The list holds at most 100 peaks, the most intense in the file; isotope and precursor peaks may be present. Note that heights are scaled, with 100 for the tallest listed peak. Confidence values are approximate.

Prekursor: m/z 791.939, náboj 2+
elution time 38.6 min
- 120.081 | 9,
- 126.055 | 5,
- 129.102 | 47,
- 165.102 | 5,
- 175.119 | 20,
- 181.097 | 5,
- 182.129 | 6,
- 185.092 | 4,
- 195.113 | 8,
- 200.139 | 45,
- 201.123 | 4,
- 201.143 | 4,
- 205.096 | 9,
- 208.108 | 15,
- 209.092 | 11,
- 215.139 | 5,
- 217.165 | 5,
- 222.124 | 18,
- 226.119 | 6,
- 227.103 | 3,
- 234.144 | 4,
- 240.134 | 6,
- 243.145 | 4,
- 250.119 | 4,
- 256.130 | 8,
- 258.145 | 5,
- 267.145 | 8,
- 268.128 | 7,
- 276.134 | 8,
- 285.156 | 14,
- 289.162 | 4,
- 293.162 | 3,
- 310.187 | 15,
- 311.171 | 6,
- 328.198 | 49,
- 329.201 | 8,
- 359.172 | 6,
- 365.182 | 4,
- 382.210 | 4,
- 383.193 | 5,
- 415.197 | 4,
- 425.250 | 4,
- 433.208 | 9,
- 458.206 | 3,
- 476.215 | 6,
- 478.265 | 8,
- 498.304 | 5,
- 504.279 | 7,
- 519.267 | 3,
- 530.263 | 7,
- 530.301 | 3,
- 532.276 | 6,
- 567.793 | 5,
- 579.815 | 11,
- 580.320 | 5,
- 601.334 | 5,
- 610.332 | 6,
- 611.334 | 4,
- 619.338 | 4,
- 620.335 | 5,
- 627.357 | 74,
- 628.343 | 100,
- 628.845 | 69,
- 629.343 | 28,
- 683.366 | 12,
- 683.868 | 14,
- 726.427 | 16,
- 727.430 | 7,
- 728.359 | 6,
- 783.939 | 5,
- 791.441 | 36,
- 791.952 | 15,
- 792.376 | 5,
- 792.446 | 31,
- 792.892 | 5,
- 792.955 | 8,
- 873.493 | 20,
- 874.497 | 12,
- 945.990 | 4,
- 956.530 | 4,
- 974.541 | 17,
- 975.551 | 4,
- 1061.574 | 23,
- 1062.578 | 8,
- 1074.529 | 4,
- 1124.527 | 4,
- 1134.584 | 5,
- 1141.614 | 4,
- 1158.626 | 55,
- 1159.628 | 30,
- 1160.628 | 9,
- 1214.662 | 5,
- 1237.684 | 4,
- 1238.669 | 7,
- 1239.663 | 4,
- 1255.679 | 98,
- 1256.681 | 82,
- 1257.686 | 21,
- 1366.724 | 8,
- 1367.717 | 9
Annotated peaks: 175.119 y1+ +R, 289.162 y2+ +N, 530.301 y4+ +QI, 627.357 y5+ +P, 726.427 y6+ +V, 873.493 y7+ +F, 974.541 y8+ +T, 1061.574 y9+ +S, 1158.626 y10+ +P, 579.815 y10++, 1255.679 y11+ +P, 628.343 y11++, 200.139 b2+ +AK, 328.198 b3+ +Q, 425.250 b4+ +P, 610.332 y5-NH3+, 619.338 y11-H2O++, 683.366 y12-H2O++, 182.129 b2-H2O+, 310.187 b3-H2O+, 311.171 b3-NH3+, 185.092 int. PS, 195.113 int. PP, 226.119 int. QP, 383.193 int. PPST, 433.208 int. PSTF, 530.263 int. PPSTF, 532.276 int. PSTFV, 120.081 imm(F), 201.143 b2+ isotope, 329.201 b3+ isotope, 580.320 y10++ isotope, 611.334 y5-NH3+ isotope, 628.845 y11++ isotope, 629.343 y11++ 2nd isotope, 683.868 y12-H2O++ isotope, 727.430 y6+ isotope, 874.497 y7+ isotope, 975.551 y8+ isotope, 1062.578 y9+ isotope, 1159.628 y10+ isotope, 1160.628 y10+ 2nd isotope, 1256.681 y11+ isotope, 1257.686 y11+ 2nd isotope
Top candidate: AKQPPSTFVPQINR
How sure: secure
Molecular formula: C71H115N21O20 | Calculated monoisotopic mass: 1581.8627 Da | Intensity explained: 68% | Bonds covered: 11 of 13 | Taxon: Homo sapiens | Residues the ladder does not order: A1-K2, Q11-I12

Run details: Species of origin: Homo sapiens. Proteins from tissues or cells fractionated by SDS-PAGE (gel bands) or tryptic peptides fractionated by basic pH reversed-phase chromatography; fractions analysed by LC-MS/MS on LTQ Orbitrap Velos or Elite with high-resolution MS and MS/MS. The sample: clinical group: histologically normal; time: fetal; material: ovary; extract: basic reversed-phase peptide fractionation; method: basic reversed-phase fractionation, LTQ Orbitrap Elite; fraction: 10. The protease used was trypsin. The experiment used HCD for fragmentation.